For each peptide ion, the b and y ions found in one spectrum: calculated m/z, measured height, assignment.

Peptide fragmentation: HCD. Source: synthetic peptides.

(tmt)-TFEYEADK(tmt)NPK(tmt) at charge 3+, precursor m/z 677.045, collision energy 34
331.22	2800 <b1+>
376.28	1899 <y1+>
472.82	3701 <y4++>
473.33	9999 <y2+>
478.29	1600 <b2+>
530.33	500 <y5++>
565.85	1000 <y6++>
587.37	1800 <y3+>
607.33	4299 <b3+>
630.37	600 <y7++>
711.90	600 <y8++>
721.88	300 <b8++>
770.39	1600 <b4+>
776.42	300 <y9++>
778.90	900 <b9++>
849.96	600 <y10++>
899.43	2300 <b5+>
944.63	400 <y4+>
970.47	1000 <b6+>
1059.66	200 <y5+>
1085.50	3601 <b7+>
1130.69	300 <y6+>

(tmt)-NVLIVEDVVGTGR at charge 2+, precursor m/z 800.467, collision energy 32
175.12	1700 <y1+>
232.14	500 <y2+>
333.19	400 <y3+>
344.21	6000 <b1+>
390.21	1200 <y4+>
443.28	6401 <b2+>
489.28	900 <y5+>
556.37	6699 <b3+>
588.35	9999 <y6+>
669.45	5400 <b4+>
703.37	2300 <y7+>
768.52	2500 <b5+>
832.42	1800 <y8+>
897.56	1600 <b6+>
931.48	4599 <y9+>
1012.59	6699 <b7+>
1044.57	4299 <y10+>
1111.66	1800 <b8+>
1157.65	5400 <y11+>
1210.72	1100 <b9+>
1256.72	2400 <y12+>
1267.75	400 <b10+>
1368.79	100 <b11+>

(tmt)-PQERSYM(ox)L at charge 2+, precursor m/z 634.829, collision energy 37
132.10	1153 <y1+>
279.14	1922 <y2+>
370.72	3076 <b4++>
414.23	6152 <b5++>
442.20	384 <y3+>
495.76	9999 <b6++>
569.28	4614 <b7++>
740.43	1153 <b4+>
827.46	1922 <b5+>
990.52	2693 <b6+>

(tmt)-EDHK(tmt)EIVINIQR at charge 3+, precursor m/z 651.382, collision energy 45
175.12	9198 <y1+>
303.18	1200 <y2+>
306.15	1200 <b3++>
359.21	2700 <b1+>
416.26	800 <y3+>
474.24	9999 <b2+>
484.78	1600 <b4++>
530.30	1000 <y4+>
549.30	7201 <b5++>
605.85	4499 <b6++>
611.30	1700 <b3+>
643.39	1600 <y5+>
655.38	3300 <b7++>
671.42	500 <y9++>
711.92	500 <b8++>
739.95	1500 <y10++>
742.46	1999 <y6+>
768.94	800 <b9++>
855.54	2099 <y7+>
889.51	400 <b11++>
984.58	1800 <y8+>
1341.84	300 <y9+>

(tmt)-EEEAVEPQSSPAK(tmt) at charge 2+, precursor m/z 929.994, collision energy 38
359.21	3300 <b1+>
376.28	4799 <y1+>
447.31	500 <y2+>
472.27	100 <y7++>
488.26	3501 <b2+>
544.37	9999 <y3+>
617.30	7099 <b3+>
631.40	3200 <y4+>
688.34	9701 <b4+>
718.43	2600 <y5+>
787.40	7099 <b5+>
846.49	500 <y6+>
916.45	8900 <b6+>
943.54	7699 <y7+>
1013.50	400 <b7+>
1072.58	1500 <y8+>
1141.56	700 <b8+>
1171.65	500 <y9+>
1228.59	500 <b9+>
1242.69	500 <y10+>
1315.62	300 <b10+>
1371.73	300 <y11+>
1483.71	200 <b12+>
1500.77	200 <y12+>

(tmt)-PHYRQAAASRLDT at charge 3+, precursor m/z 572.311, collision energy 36
120.07	2963 <y1+>
232.64	1111 <b2++>
235.09	1482 <y2+>
314.18	370 <b3++>
392.23	9999 <b4++>
456.26	1851 <b5++>
464.28	7775 <b2+>
491.77	1851 <b6++>
527.29	5185 <b7++>
544.79	741 <y10++>
562.81	4443 <b8++>
591.31	1851 <y5+>
606.33	2222 <b9++>
626.33	2592 <y11++>
627.35	1851 <b3+>
662.35	6297 <y6+>
694.86	1482 <y12++>
733.38	4814 <y7+>
804.42	4073 <y8+>
932.48	3702 <y9+>

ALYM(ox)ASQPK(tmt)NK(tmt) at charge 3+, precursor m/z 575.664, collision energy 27
185.13	700 <b2+>
348.19	700 <b3+>
376.28	300 <y1+>
472.82	9999 <y4++>
495.23	500 <b4+>
536.85	1500 <y5++>
566.26	900 <b5+>
580.36	5097 <y6++>
615.88	6298 <y7++>
653.30	300 <b6+>
689.40	4499 <y8++>
770.93	3701 <y9++>
781.35	500 <b7+>
944.63	300 <y4+>

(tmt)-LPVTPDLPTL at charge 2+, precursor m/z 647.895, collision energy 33
132.10	100 <y1+>
233.15	1899 <y2+>
330.20	9999 <y3+>
343.25	2800 <b1+>
440.31	100 <b2+>
443.29	300 <y4+>
539.38	1300 <b3+>
640.42	4899 <b4+>
655.37	300 <y6+>
852.50	8398 <b6+>
965.59	6801 <b7+>

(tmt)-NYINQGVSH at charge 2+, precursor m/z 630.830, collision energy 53
156.08	9999 <y1+>
243.11	2199 <y2+>
344.21	9398 <b1+>
507.28	8197 <b2+>
620.36	2400 <b3+>
734.40	1700 <b4+>
862.46	200 <b5+>
919.48	100 <b6+>

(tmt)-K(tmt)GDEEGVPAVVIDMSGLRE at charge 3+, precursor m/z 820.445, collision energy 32
148.06	4499 <y1+>
294.22	500 <b1++>
380.24	3300 <b3++>
444.76	900 <b4++>
474.27	300 <y4+>
509.28	1600 <b5++>
537.80	7001 <b6++>
561.30	600 <y5+>
587.33	9999 <b7++>
587.43	900 <b1+>
635.86	700 <b8++>
643.84	1100 <y12++>
671.37	3401 <b9++>
692.34	2900 <y6+>
720.91	2500 <b10++>
759.48	400 <b3+>
770.44	1000 <b11++>
807.37	1700 <y7+>
884.50	600 <b13++>
920.45	2300 <y8+>
1019.52	2199 <y9+>
1074.58	900 <b6+>
1118.59	900 <y10+>
1173.65	1999 <b7+>
1189.62	700 <y11+>
1286.68	3501 <y12+>